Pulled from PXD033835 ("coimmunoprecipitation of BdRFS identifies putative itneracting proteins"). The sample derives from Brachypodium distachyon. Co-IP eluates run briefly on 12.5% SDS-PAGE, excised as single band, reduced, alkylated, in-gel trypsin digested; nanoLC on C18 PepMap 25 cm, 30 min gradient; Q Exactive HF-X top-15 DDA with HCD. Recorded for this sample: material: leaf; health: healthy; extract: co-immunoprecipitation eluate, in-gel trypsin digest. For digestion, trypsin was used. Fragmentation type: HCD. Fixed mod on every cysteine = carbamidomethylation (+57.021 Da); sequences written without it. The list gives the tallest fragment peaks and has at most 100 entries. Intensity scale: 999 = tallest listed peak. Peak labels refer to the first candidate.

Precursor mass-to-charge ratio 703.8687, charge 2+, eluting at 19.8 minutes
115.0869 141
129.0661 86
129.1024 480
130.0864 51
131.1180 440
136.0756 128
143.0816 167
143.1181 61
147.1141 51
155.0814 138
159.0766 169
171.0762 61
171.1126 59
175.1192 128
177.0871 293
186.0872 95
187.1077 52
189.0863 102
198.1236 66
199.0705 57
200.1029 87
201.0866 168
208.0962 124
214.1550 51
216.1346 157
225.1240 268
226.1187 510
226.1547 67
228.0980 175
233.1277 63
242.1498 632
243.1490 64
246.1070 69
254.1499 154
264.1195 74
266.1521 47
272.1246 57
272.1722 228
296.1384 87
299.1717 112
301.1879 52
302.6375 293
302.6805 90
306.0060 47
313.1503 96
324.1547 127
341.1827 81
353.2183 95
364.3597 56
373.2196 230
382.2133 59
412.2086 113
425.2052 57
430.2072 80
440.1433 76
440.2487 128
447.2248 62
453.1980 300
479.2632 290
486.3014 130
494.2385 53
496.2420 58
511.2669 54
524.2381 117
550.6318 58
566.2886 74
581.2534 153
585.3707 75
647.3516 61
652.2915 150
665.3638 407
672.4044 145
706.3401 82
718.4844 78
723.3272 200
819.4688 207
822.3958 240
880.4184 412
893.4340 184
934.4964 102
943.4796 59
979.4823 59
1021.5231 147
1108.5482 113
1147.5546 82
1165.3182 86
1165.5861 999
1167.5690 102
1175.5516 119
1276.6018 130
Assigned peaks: y1 +R (175.12), y2 +P (272.17), y3 +T (373.22), y4 +L (486.30), y5 +V (585.37), y6 +S (672.40), y7 +F (819.47), y8 +D (934.50), y9 +S (1021.52), y9^2 (511.27), y10 +S (1108.55), y11 +G (1165.59), b2 +IQ (242.15), b3 +G (299.17), y11-18 (1147.55), y12-17 (1276.60), b2-17 (225.12), a2 (214.16)
Rank 1: IQGSSDFSVLTPR
Confidence: very high
Molecular formula: C61H99N17O21; Monoisotopic mass: 1405.7201 Da; Error: +1.9 ppm; Intensity explained: 29%; Cleavages seen: 11 of 12; From protein: 2-carboxy-D-arabinitol-1-phosphatase (BRADI_4g39570v3, I1ITE0); Protein positions: 67-79; Taxon: Brachypodium distachyon; Observed mass: 1405.723 Da